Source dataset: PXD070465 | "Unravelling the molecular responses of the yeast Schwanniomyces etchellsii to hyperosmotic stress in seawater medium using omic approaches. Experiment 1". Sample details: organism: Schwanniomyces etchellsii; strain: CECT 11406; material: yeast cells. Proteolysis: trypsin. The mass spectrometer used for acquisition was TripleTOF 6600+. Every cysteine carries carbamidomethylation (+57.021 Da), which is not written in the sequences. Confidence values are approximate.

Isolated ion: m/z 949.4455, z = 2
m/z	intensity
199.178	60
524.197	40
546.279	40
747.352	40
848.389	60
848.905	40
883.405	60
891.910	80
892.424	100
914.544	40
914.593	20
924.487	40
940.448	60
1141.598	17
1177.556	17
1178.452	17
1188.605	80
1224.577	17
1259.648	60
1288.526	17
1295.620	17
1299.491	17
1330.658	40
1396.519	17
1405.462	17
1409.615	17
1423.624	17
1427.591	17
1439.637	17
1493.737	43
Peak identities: a2 (199.178), b15^2+ (848.389), b16-17^2+ (883.405), b16^2+ (891.910), p-18^2+ (940.448), b10 (1188.605), b11 (1259.648), y12 (1295.620), b12 (1330.658), b13 (1493.737)
Interpretation: ILESCKDKVDAAYSDSP, probability 0.90
PTMs: only the fixed ones; Molecular formula: C80H128N20O31S; Monoisotopic mass: 1896.8775 Da; Precursor mass error: -0.6 ppm; Bonds covered: 7 of 16; Residues the ladder does not order: I1-C5, K6-D10, S14-D15